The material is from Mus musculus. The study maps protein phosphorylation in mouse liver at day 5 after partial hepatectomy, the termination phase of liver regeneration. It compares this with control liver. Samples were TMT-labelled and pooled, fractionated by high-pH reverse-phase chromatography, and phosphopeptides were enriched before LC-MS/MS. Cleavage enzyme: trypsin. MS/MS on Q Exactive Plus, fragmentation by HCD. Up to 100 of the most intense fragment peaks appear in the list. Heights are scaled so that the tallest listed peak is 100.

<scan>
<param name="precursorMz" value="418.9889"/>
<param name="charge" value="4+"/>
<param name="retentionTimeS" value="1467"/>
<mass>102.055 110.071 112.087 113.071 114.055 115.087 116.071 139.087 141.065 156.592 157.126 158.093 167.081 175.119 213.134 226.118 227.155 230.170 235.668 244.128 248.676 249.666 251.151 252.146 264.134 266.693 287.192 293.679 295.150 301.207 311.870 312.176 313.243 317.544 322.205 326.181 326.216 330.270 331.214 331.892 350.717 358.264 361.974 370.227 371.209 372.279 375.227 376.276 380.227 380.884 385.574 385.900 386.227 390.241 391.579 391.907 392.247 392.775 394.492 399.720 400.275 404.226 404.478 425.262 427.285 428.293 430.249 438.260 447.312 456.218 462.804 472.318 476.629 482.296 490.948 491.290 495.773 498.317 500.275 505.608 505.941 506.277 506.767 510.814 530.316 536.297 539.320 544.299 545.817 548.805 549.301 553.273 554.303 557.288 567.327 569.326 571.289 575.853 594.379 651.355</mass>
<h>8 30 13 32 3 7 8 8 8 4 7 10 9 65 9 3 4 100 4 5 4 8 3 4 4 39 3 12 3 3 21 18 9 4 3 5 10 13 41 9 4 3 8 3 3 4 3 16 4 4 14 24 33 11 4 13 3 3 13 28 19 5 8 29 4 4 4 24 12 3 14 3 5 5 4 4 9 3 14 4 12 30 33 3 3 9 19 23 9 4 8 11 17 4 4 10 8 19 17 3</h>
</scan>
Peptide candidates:
- [TMT6plex]-AERPDVDEK[TMT6plex]R (high)
Modifications: a TMT 6/10/11-plex tag on the N-terminus and a TMT 6/10/11-plex tag on K9
Mass error: -2.7 ppm
Explained intensity: 38%
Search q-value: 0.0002
Observed mass: 1671.926 Da
Labelled peaks: y1+ = 175.12, y2++ = 266.69, y3++ = 331.21, y5++ = 438.26, y6++ = 495.77, y7++ = 544.30, b1+ = 301.21, b2+ = 430.25, b3++ = 293.68, b5++ = 399.72, b7++ = 506.77, b8++ = 571.29, b9+++ = 500.28, y1-NH3+ = 158.09, y3-H2O++ = 322.21, b3-NH3+ = 569.33, immonium E = 102.06, immonium R-NH3 = 112.09, intact tag = 230.17